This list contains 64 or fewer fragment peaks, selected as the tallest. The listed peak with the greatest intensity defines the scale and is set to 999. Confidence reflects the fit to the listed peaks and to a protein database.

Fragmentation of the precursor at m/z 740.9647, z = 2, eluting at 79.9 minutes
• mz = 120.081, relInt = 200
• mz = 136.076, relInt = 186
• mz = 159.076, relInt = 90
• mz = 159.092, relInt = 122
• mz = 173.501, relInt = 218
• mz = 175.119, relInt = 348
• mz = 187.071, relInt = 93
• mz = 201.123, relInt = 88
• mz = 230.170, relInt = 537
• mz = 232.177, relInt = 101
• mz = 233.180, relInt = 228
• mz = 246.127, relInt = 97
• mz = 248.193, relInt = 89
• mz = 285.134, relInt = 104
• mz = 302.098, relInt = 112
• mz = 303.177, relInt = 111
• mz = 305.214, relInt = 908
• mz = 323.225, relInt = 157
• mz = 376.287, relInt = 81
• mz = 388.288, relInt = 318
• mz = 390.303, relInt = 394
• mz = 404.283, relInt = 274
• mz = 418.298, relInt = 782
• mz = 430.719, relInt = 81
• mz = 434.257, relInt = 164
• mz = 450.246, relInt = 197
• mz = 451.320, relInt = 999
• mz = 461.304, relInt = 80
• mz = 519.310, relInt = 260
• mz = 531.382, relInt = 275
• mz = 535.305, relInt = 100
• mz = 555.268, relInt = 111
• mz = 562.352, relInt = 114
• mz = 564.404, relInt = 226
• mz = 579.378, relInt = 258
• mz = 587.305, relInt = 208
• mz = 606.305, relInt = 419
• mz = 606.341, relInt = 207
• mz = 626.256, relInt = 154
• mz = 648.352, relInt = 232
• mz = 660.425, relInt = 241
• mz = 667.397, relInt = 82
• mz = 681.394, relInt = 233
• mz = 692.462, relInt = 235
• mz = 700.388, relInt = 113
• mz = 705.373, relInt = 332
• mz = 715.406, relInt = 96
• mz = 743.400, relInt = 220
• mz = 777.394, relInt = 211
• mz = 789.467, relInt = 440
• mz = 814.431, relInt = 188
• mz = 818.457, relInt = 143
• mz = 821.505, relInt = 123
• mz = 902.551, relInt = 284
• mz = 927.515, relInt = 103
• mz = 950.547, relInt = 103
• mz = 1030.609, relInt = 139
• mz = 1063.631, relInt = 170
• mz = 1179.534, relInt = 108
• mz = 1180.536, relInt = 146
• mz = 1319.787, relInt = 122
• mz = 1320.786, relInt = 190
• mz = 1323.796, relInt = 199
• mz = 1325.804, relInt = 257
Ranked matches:
1. (tmtpro)-ILEELQK(tmtpro) (0.45)
2. (tmtpro)-LLEELQK(tmtpro) (0.45)
3. (tmtpro)-IIEEIQK(tmtpro) (0.05)
4. (tmtpro)-LIEEIQK(tmtpro) (0.05)
Mass alone cannot separate the I and L versions.
Precursor neutral mass: 1479.915 Da
Interpreted peaks under the best match:
305.214	tag ion
390.303	a1+
418.298	b1+
451.320	y1+
531.382	b2+
562.352	y2-NH3+
579.378	y2+
660.425	b3+
692.462	y3+
789.467	b4+
821.505	y4+
902.551	b5+
950.547	y5+
1030.609	b6+
1063.631	y6+

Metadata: The biological material was derived from Rattus norvegicus. Sample conditions: material: whole brain. Proteins were digested with trypsin. Fragmentation: HCD; instrument: Orbitrap Fusion.